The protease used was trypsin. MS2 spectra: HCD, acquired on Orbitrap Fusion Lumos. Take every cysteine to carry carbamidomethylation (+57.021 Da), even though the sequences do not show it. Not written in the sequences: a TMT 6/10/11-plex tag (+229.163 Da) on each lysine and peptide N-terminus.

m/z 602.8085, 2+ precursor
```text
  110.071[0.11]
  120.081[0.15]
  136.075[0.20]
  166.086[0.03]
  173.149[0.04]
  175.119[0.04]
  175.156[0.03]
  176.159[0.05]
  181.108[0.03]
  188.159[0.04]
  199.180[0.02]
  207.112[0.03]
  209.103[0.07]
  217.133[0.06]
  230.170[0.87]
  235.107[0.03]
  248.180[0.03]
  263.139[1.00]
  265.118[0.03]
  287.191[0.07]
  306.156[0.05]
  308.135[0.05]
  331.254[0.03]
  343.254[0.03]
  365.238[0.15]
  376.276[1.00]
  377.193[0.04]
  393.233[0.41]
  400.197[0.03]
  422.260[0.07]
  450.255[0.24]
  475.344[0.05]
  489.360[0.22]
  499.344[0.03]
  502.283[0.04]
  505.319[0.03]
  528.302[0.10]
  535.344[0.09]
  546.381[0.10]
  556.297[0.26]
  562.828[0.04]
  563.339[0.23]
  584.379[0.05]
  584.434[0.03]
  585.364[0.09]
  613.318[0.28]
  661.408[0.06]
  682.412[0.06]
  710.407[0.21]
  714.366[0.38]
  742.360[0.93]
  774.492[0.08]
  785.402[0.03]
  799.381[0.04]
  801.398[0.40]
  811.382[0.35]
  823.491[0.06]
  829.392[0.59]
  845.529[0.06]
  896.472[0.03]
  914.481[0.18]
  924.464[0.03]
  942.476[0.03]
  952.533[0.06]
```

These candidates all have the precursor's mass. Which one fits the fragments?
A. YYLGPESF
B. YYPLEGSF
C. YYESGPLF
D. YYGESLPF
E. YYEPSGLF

D = YYGESLPF. Count the b and y ions that match: 3 for A, 3 for B, 4 for C, 8 for D and 3 for E.

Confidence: secure
Annotated peaks: F immonium at 120.081; Y immonium at 136.075; y1+ at 166.086; cleaved tag at 230.170; y2+ at 263.139; a1+ at 365.238; b1+ at 393.233; a2+ at 528.302; b2+ at 556.297; b3+ at 613.318; a4+ at 714.366; b4+ at 742.360; a5+ at 801.398; b5-H2O+ at 811.382; b5+ at 829.392; a6+ at 914.481; b6-H2O+ at 924.464; b6+ at 942.476